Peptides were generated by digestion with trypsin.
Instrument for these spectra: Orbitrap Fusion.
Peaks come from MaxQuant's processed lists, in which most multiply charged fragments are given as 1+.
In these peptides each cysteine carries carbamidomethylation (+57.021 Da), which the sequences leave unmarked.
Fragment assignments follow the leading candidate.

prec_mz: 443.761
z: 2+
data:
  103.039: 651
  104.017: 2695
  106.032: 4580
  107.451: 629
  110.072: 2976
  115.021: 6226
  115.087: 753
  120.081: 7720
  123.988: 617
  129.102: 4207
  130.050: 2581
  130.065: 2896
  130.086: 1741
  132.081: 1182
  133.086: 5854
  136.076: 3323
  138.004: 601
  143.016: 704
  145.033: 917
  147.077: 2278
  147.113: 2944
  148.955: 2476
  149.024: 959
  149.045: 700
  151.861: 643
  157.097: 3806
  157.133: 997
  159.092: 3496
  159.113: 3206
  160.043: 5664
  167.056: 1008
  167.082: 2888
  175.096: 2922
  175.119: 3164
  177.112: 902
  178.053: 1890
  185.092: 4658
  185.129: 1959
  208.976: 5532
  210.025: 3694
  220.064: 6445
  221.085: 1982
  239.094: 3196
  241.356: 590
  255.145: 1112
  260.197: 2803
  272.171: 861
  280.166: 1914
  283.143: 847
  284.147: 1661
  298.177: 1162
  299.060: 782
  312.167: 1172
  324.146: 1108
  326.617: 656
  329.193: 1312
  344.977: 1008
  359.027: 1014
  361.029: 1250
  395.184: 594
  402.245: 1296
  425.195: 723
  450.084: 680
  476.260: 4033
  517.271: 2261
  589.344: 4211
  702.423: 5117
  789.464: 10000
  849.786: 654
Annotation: y1 +R (175.119) | y2 +P (272.171) | y3 +G (329.193) | y4 +F (476.260) | y5 +L (589.344) | y6 +L (702.423) | y7 +S (789.464) | b2 +PS (185.092) | b3 +L (298.177) | y2-NH3 (255.145) | y3-NH3 (312.167) | b2-H2O (167.082) | b3-H2O (280.166) | a2 (157.097) | imm. F (120.081)
Call: PSLLFGPR (confidence 0.99)
Explained intensity: 32%; Cleavages seen: 7 of 7; Residues the ladder does not order: none